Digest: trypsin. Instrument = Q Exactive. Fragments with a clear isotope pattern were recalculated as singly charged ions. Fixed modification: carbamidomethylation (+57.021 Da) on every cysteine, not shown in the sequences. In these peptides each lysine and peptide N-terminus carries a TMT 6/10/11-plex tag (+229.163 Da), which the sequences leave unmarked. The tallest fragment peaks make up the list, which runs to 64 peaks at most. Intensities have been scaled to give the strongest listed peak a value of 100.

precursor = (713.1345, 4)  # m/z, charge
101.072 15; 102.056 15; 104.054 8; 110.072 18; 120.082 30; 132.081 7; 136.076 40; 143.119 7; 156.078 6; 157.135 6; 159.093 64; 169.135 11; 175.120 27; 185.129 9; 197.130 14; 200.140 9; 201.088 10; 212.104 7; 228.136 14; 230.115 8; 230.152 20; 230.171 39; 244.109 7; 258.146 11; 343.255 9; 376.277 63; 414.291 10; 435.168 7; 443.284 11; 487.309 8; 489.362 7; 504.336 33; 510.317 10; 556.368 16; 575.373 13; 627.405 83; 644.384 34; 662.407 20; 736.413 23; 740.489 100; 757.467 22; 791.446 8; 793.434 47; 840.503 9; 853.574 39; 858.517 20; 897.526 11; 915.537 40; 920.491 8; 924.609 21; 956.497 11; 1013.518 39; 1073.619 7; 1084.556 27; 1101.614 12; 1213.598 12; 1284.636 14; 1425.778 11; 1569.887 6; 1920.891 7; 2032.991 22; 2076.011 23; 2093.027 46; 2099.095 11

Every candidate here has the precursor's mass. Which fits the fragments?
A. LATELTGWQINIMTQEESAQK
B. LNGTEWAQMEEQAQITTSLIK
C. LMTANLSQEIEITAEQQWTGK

A, which is LATELTGWQINIMTQEESAQK. b and y ions that find a matching peak: 14 for A, 3 for B and 2 for C.

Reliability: 99%
Marked peaks:
Imm-Q: 101.072
Imm-E: 102.056
Imm-M: 104.054
Imm-W: 159.093
tag ion: 230.171
b1: 343.255
y1: 376.277
b2: 414.291
y2-NH3: 487.309
y2: 504.336
y3: 575.373
b4: 644.384
y4: 662.407
b5: 757.467
y5: 791.446
b6-H2O: 840.503
b6: 858.517
b7-H2O: 897.526
b7: 915.537
y6: 920.491
a8: 1073.619
b8: 1101.614
b12: 1569.887
y16-NH3: 2076.011